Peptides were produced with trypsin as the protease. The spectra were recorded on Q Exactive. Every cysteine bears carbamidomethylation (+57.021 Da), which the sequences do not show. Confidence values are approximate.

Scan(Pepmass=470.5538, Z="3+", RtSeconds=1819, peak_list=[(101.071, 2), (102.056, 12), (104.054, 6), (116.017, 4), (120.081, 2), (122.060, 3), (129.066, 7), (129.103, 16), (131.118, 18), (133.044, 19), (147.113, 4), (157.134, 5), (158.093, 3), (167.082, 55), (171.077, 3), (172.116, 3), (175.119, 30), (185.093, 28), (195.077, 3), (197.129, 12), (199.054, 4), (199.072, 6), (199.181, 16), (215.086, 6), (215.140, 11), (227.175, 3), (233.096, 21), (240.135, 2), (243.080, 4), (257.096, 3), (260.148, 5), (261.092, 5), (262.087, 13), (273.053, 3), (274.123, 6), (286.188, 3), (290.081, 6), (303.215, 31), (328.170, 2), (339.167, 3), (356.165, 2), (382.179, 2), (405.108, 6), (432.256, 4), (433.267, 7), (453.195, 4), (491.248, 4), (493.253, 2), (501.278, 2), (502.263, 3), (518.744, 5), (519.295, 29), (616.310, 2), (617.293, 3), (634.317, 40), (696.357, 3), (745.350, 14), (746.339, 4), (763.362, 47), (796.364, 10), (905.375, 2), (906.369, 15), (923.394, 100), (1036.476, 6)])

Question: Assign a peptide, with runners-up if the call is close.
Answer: EMILCEDSEKR (99%)

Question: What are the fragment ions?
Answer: 102.056 a1; 104.054 immonium M; 133.044 immonium C(cam); 158.093 y1-17; 175.119 y1; 199.181 internal IL-28; 227.175 internal IL; 233.096 a2; 243.080 b2-18; 260.148 y4^2+; 261.092 b2; 262.087 internal CE-28; 274.123 internal LC; 286.188 y2-17; 290.081 internal CE; 303.215 y2; 356.165 b3-18; 382.179 y6^2+; 405.108 internal CED; 432.256 y3; 453.195 y7-18^2+; 501.278 y4-18; 502.263 y4-17; 518.744 y8^2+; 519.295 y4; 616.310 y5-18; 617.293 y5-17; 634.317 y5; 745.350 y6-18; 746.339 y6-17; 763.362 y6; 905.375 y7-18; 906.369 y7-17; 923.394 y7; 1036.476 y8

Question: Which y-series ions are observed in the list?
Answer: y1, y2, y3, y4, y5, y6, y7 and y8.

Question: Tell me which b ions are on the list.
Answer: b2.